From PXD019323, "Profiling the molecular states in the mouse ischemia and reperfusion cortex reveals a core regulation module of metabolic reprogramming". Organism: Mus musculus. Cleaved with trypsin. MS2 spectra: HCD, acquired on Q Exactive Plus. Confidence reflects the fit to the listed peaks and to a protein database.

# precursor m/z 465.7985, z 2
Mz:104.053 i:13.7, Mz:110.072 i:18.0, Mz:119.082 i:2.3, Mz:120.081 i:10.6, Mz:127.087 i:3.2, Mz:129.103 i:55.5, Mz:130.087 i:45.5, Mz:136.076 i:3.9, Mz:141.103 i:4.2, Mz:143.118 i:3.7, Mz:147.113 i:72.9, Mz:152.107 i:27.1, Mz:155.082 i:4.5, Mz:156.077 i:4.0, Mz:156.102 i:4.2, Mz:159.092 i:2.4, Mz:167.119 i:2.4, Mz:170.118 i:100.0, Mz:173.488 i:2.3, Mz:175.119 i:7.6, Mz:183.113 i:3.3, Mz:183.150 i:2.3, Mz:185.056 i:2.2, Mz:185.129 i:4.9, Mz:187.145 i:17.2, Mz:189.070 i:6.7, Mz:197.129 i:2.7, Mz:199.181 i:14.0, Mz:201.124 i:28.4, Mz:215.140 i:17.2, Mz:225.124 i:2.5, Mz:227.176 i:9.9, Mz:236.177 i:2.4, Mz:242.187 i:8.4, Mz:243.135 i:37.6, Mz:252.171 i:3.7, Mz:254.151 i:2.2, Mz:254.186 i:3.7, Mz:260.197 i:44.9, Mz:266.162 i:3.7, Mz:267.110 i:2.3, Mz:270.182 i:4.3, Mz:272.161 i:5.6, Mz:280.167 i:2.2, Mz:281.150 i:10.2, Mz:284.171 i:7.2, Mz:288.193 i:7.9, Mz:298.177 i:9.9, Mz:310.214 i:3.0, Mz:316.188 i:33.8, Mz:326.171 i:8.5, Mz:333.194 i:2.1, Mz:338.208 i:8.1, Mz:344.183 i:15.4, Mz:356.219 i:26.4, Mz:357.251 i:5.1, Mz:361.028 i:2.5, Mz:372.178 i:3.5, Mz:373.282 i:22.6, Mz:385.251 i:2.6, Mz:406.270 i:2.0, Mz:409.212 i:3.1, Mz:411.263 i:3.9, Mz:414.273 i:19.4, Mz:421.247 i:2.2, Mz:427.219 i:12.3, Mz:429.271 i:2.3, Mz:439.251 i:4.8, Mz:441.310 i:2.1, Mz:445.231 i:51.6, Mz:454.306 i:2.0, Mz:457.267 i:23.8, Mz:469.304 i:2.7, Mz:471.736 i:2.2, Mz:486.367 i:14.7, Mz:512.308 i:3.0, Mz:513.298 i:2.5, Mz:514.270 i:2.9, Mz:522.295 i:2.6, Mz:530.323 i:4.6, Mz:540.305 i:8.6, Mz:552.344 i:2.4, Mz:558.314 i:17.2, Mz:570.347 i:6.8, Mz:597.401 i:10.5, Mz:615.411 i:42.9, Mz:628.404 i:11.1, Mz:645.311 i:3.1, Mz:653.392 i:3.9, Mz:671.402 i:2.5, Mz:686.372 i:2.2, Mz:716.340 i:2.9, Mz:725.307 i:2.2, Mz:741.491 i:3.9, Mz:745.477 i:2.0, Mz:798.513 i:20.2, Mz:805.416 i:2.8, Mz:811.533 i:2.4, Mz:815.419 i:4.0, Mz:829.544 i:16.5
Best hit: K[hydroxyisobutyryl]TELLLK
Estimated probability: 0.90
PTMs: hydroxyisobutyrylation on K1 | Precursor error: +2.9 ppm | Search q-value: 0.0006 | Neutral mass: 929.582 Da | Residues the ladder does not order: K1-T2
Annotated peaks: y1-18 (129.103), y1-17 (130.087), y1 (147.113), a1 (187.145), y2-18 (242.187), y2 (260.197), a2 (288.193), b2-18 (298.177), b2 (316.188), int(TEL-18) (326.171), int(ELL-18) (338.208), int(TEL) (344.183), int(ELL) (356.219), y3 (373.282), b3-18 (427.219), b3 (445.231), int(TELL) (457.267), int(ELLL) (469.304), y4 (486.367), a4 (530.323), b4-18 (540.305), b4 (558.314), y5-18 (597.401), y5 (615.411), b5-18 (653.392), b5 (671.402)